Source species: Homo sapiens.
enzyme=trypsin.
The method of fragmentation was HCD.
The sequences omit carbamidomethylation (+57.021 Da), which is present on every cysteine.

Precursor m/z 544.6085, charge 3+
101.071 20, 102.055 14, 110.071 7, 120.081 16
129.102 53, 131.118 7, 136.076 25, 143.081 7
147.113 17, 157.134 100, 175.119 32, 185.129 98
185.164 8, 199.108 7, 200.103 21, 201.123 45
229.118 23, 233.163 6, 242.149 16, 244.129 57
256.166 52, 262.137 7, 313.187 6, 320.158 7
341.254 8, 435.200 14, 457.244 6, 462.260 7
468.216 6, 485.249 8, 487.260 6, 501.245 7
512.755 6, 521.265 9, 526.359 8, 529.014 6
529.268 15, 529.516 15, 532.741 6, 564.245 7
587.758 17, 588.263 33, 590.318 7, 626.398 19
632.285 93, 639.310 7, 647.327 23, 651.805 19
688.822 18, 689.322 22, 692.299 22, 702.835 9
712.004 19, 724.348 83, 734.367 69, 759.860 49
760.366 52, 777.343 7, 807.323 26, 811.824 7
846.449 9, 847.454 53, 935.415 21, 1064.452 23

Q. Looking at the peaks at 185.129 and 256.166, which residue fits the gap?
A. The residue matching the gap of 71.037 is alanine (A), residue mass 71.037.

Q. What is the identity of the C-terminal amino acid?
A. Arginine (R)

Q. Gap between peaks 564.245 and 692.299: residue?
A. With a residue mass of 128.059, glutamine (Q) matches the gap of 128.054.

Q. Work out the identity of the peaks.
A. 175.119: y1, 435.200: y3, 564.245: y4, 692.299: y5, 807.323: y6, 935.415: y7, 468.216: y7^2+, 1064.452: y8, 532.741: y8^2+, 632.285: y10^2+, 688.822: y11^2+, 724.348: y12^2+, 759.860: y13^2+, 185.129: b2, 256.166: b3, 587.758: y9-18^2+, 588.263: y9-17^2+, 157.134: a2, 143.081: int. AA, 200.103: int. AQ, 244.129: int. KD, 313.187: int. IAQ, 457.244: int. AQEK, 101.071: imm(Q), 102.055: imm(E), 689.322: y11^2+ 13C, 760.366: y13^2+ 13C

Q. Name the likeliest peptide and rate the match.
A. LAAIAQEKDQEMER, 99%

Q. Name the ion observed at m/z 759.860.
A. m/z 759.860 is y13^2+: the last 13 residues (AAIAQEKDQEMER), charge 2+.

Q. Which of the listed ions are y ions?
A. y1, y3, y4, y5, y6, y7, y8, y10, y11, y12 and y13.

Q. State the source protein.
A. Fas-binding factor 1 (FBF1, Q8TES7), residues 680 to 693.